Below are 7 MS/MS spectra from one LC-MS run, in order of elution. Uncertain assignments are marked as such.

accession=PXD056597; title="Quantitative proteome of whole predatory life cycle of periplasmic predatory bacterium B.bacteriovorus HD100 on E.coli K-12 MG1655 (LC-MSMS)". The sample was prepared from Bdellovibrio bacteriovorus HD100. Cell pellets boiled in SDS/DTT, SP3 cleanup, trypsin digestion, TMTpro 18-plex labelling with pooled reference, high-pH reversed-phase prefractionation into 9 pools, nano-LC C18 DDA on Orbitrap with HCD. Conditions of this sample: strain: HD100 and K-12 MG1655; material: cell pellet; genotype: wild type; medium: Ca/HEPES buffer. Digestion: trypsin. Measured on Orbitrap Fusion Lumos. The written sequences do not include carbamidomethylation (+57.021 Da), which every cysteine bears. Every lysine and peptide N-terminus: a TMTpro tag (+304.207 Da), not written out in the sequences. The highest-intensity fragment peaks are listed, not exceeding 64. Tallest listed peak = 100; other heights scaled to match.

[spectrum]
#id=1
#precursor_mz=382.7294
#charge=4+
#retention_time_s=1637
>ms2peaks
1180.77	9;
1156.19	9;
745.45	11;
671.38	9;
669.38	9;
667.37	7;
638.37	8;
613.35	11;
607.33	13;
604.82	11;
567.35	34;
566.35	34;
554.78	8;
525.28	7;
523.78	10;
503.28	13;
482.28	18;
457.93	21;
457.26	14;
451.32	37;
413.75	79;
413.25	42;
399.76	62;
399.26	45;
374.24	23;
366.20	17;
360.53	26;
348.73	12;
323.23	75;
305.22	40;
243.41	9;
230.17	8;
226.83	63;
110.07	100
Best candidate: not identified

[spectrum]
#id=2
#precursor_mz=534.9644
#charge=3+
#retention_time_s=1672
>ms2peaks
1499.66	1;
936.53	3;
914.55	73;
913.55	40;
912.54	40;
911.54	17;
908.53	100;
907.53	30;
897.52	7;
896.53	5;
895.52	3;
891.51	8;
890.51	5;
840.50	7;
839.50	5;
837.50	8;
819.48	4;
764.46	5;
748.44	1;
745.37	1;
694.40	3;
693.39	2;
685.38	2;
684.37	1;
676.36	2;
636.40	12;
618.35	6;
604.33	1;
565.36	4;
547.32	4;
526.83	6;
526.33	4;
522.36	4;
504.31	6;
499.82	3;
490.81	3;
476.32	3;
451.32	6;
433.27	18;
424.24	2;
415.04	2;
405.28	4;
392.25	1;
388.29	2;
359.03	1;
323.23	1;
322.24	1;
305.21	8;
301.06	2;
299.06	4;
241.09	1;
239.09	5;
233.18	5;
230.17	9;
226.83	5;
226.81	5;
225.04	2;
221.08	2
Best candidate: QAFPAAM(ox)DK
Probability correct: 65%
Explained peaks: 305.21 [intact tag]; 405.28 [a(1)]; 433.27 [b(1)]; 451.32 [y(1)]; 476.32 [a(2)]; 504.31 [b(2)]; 748.44 [b(4)]; 819.48 [b(5)]; 890.51 [b(6)]

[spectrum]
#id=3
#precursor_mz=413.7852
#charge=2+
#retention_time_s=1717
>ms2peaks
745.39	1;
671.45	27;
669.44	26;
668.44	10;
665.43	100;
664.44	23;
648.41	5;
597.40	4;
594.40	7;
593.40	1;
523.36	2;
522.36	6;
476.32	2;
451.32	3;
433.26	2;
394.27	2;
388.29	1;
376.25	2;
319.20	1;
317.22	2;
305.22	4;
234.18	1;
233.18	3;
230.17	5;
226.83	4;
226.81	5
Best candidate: no reliable match

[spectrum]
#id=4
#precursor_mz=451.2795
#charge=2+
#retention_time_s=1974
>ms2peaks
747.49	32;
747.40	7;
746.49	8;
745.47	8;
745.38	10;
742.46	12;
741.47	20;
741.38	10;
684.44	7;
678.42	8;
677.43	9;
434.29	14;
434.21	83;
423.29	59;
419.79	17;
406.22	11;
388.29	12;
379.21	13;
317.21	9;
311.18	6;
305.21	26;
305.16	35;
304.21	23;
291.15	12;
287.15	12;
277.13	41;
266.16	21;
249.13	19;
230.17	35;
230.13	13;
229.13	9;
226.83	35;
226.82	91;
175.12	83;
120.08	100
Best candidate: no reliable match

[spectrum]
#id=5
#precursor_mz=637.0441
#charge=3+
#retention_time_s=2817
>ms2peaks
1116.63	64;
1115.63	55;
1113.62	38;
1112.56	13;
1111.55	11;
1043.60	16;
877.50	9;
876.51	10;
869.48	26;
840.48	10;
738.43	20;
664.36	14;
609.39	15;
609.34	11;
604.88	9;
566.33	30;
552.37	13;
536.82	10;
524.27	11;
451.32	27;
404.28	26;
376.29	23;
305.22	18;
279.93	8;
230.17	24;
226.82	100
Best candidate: no reliable match

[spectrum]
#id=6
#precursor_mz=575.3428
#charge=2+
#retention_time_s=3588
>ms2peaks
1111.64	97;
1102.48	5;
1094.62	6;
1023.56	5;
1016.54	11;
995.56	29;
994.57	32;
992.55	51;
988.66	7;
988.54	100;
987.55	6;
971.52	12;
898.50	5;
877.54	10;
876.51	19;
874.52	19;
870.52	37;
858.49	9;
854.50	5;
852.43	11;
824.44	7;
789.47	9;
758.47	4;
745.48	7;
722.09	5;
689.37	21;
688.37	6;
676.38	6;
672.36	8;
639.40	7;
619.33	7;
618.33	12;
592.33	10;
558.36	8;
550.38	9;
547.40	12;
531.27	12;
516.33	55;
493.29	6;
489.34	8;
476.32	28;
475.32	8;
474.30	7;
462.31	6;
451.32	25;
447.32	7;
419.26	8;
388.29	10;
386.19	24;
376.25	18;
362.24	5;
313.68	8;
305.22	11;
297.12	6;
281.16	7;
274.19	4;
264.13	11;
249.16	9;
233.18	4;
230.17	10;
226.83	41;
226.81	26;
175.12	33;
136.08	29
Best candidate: LEEISVR
Probability correct: 55%
Explained peaks: 175.12 [y(1)]; 274.19 [y(2)]; 305.22 [intact tag]; 474.30 [y(4)]; 676.38 [b(3)]; 789.47 [b(4)]; 858.49 [b(5)-H2O]

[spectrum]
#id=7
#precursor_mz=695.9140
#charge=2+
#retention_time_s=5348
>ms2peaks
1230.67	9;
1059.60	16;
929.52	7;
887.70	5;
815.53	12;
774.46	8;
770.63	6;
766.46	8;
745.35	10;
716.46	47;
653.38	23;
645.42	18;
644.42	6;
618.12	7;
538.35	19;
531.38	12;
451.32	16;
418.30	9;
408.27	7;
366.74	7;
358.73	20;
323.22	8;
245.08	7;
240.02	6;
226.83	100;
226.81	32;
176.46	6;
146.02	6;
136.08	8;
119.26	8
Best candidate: not identified